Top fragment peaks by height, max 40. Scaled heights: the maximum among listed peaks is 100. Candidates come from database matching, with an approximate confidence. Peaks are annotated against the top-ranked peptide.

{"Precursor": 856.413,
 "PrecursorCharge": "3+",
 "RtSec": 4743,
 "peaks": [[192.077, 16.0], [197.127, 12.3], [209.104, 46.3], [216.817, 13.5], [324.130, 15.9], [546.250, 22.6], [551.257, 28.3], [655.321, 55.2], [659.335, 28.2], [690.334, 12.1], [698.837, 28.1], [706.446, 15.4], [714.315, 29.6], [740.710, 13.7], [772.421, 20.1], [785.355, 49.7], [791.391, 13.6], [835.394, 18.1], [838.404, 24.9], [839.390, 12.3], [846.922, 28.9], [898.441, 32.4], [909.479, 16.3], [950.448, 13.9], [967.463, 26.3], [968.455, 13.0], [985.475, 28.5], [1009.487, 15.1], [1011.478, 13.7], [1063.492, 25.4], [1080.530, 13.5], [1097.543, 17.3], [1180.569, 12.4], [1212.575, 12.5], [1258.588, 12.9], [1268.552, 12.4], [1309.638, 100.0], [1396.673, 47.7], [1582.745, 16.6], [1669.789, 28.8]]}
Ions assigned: 209.104 is b2 | 324.130 is b3 | 546.250 is y6 | 551.257 is b6 | 655.321 is y13^2+ | 659.335 is y7 | 690.334 is y14-NH3^2+ | 698.837 is y14^2+ | 714.315 is b7 | 772.421 is y8 | 785.355 is b8 | 835.394 is y16^2+ | 898.441 is b9 | 909.479 is y9 | 967.463 is b10-H2O | 985.475 is b10 | 1011.478 is b19^2+ | 1080.530 is y11-NH3 | 1097.543 is y11 | 1212.575 is y12 | 1258.588 is b12 | 1309.638 is y13 | 1396.673 is y14 | 1582.745 is y15 | 1669.789 is y16
Best match: AHDGGIYAISWSPDSTHLLSASGD[-18.0106]K [0.60] / AHDGGIYAISWSPDSTHLLSAS[-18.0106]GDK [0.15] / AHDGGIYAISWSPDSTHLLS[-18.0106]ASGDK [0.15]
The fragments leave the site open.
Protein match: WD repeat-containing protein 1 (Wdr1, O88342)
Observed mass: 2566.217 Da

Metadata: The origin of the sample is Mus musculus. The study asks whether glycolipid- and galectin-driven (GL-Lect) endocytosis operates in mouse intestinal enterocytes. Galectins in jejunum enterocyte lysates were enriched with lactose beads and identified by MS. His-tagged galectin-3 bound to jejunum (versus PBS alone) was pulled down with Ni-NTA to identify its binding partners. Experimental condition: strain: C57BL/6; material: jejunum enterocytes. The proteins had been digested by trypsin. Precursor fragmentation: HCD.